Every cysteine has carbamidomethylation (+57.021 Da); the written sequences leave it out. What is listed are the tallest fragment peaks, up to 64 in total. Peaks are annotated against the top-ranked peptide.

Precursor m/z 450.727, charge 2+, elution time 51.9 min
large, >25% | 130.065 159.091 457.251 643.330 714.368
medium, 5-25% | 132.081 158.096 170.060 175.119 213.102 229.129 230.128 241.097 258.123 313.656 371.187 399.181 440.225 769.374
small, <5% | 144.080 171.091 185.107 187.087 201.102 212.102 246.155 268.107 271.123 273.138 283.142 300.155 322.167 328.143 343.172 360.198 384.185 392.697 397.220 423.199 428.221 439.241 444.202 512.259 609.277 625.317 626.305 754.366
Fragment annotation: 175.119 -> y(1) +R, 246.155 -> y(2) +A, 360.198 -> y(3) +N, 457.251 -> y(4) +P, 229.129 -> y(4)(2+), 643.330 -> y(5) +W, 322.167 -> y(5)(2+), 714.368 -> y(6) +A, 258.123 -> b(2) +WA, 444.202 -> b(3) +W, 343.172 -> y(3)-17, 439.241 -> y(4)-18, 440.225 -> y(4)-17, 626.305 -> y(5)-17, 313.656 -> y(5)-17(2+), 230.128 -> a(2), 212.102 -> internal-PN, 283.142 -> internal-PNA, 159.091 -> immonium W
Sequences that fit:
#1 WAWPNAR, probability 99%
Modifications: none; Monoisotopic mass: 899.4402 Da; Bonds covered: 6 of 6; Protein: Propionyl CoA carboxylase beta subunit (lpg1827, Q5ZUH1); Observed mass: 899.439 Da; Cleavage: one end was not made by the enzyme; Order taken from the database: none

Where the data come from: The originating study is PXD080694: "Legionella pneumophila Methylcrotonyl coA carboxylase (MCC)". Organisms in this study: Legionella pneumophila subsp. pneumophila and Legionella pneumophila subsp. pneumophila str. Philadelphia 1. StrepXT affinity purification, SDS-PAGE, gel band excision, digestion, LC-MS/MS on Orbitrap Exploris 240. Sample conditions: strain: Philadelphia 1 (ATCC 33152); extract: StrepXT affinity purification, SDS-PAGE gel band. Protease used: trypsin. Measurements were performed with Orbitrap Exploris 240 as the instrument.